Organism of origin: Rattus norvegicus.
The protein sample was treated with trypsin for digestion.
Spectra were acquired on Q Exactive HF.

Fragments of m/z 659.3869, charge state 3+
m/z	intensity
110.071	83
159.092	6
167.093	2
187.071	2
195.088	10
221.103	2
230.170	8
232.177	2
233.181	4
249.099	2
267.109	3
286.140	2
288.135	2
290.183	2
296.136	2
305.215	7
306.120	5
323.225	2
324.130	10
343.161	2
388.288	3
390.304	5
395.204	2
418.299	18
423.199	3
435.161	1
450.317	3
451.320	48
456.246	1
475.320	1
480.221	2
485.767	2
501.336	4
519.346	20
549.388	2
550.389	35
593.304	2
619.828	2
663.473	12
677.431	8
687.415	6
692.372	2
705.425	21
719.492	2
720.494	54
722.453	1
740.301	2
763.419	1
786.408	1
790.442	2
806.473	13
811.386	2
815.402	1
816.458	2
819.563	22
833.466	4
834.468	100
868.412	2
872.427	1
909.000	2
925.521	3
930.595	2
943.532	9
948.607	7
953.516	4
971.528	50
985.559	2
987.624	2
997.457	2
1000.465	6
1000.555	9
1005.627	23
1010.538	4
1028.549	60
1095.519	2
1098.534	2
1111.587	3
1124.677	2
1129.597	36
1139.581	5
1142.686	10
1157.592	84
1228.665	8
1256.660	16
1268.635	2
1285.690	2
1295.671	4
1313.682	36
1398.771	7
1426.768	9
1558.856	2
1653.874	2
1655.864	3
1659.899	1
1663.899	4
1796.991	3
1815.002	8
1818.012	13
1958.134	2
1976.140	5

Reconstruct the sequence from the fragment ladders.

The precursor appears at m/z 659.3869 with charge 3+; its neutral mass is 1975.139 Da.

The y series is read from the C-terminus and starts from water plus a proton (19.018):
y1 451.320: +432.302 = K(+304.21)
y2 550.389: +99.069 = V
y3 663.473: +113.084 = L/I
y4 720.494: +57.021 = G
y5 819.563: +99.069 = V
y6 948.607: +129.044 = E
y7 1005.627: +57.020 = G
y8 1142.686: +137.059 = H
y(n) 1558.856: +416.170 = unidentified residues
From the last y ion to the intact peptide (MH+): 417.29 = L/I with the terminal +304.21

Here is the b series, read from the N-terminus and starting from a proton (1.007):
b1 418.299: +417.292 = L/I with the terminal +304.21
b2 519.346: +101.047 = T
b3 705.425: +186.079 = W
b4 834.468: +129.043 = E
b5 971.528: +137.060 = H
b6 1028.549: +57.021 = G
b7 1157.592: +129.043 = E
b8 1256.660: +99.068 = V
b9 1313.682: +57.022 = G
b10 1426.768: +113.086 = L/I
Remaining mass between the last b ion and MH+ - H2O: 531.37 = a gap (could be K(+304.21) + V, in either order)

Peptide matched to the spectrum: [+304.2071]-ITWEHGEVGLVK[+304.2071], computed mass 1975.139 Da. The steps do not tell L from I, so the letters chosen there are not shown by the ladders.

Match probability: 99%
Fragment annotation: immonium H = 110.07; immonium W = 159.09; int. HG-CO = 167.09; int. GE = 187.07; int. HG = 195.09; int. EH-H2O = 249.10; int. EH = 267.11; int. GEV = 286.14; int. TW = 288.14; whole tag = 305.22; int. EHG-H2O = 306.12; int. EHG = 324.13; int. GEVG = 343.16; a1 = 390.30; b1 = 418.30; int. HGEV = 423.20; y1 = 451.32; b2-H2O = 501.34; b2 = 519.35; y2 = 550.39; b8-H2O²⁺ = 619.83; y3 = 663.47; a3 = 677.43; b3-H2O = 687.42; b3 = 705.43; y4 = 720.49; b11²⁺ = 763.42; a4 = 806.47; b4-H2O = 816.46; y5 = 819.56; b4 = 834.47; y6-H2O = 930.60; a5 = 943.53; y6 = 948.61; b5-H2O = 953.52; b5 = 971.53; y7-H2O = 987.62; a6 = 1000.56; y7 = 1005.63; b6-H2O = 1010.54; b6 = 1028.55; y8-H2O = 1124.68; a7 = 1129.60; b7-H2O = 1139.58; y8 = 1142.69; b7 = 1157.59; a8 = 1228.67; b8 = 1256.66; a9 = 1285.69; b9-H2O = 1295.67; b9 = 1313.68; a10 = 1398.77; b10 = 1426.77; y11 = 1558.86; p = 1976.14